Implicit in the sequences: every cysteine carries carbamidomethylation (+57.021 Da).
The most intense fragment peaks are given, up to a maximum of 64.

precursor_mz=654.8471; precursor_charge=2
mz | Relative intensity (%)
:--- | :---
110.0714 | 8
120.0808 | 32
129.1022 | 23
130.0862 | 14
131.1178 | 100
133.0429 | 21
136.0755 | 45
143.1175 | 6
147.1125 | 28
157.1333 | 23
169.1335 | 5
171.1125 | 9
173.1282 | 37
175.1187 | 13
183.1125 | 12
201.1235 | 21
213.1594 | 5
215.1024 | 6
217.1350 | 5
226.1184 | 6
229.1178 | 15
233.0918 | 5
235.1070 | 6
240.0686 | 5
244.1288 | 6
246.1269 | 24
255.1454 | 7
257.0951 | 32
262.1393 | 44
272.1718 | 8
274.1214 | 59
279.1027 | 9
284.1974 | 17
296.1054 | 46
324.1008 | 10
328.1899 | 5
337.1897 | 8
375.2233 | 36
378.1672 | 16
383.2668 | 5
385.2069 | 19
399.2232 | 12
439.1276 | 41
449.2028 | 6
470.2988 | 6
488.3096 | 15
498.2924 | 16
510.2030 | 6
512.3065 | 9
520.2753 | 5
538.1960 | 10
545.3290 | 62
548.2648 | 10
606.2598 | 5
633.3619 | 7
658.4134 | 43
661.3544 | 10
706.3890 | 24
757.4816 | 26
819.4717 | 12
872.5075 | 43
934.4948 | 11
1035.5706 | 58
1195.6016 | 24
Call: ICYDVLGLLDK [very strong]
Mods: only the fixed ones | Formula: C59H97N13O18S | Explained intensity: 64% | Backbone bonds with an ion: 10 of 10 | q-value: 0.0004 | Termini: one end was not made by the enzyme
Fragment matches: 129.1022 = y1-H2O; 130.0862 = y1-NH3; 133.0429 = immonium C(cam); 136.0755 = immonium Y; 143.1175 = LG-CO internal; 147.1125 = y1; 171.1125 = LG internal; 201.1235 = LD-CO internal; 213.1594 = VL internal; 215.1024 = DV internal; 229.1178 = LD internal; 244.1288 = y2-H2O; 246.1269 = a2; 262.1393 = y2; 274.1214 = b2; 284.1974 = LGL internal; 296.1054 = CY-CO internal; 324.1008 = CY internal; 375.2233 = y3; 378.1672 = YDV internal; 383.2668 = VLGL internal; 385.2069 = DVLG internal; 399.2232 = GLLD internal; 439.1276 = CYD internal; 470.2988 = y4-H2O; 488.3096 = y4; 538.1960 = CYDV internal; 545.3290 = y5; 658.4134 = y6; 757.4816 = y7; 872.5075 = y8; 1035.5706 = y9; 1195.6016 = y10

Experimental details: Organisms in this study: Spodoptera frugiperda and Trichoplusia ni. The sample: strain: Sf21; material: cells; extract: tryptic peptides, high pH reversed-phase prefractionated; method: MaxQuant Andromeda peak list, HCD FTMS. The peptides result from digestion with trypsin. Fragment peaks have been charge-reduced to 1+ wherever their charge could be determined.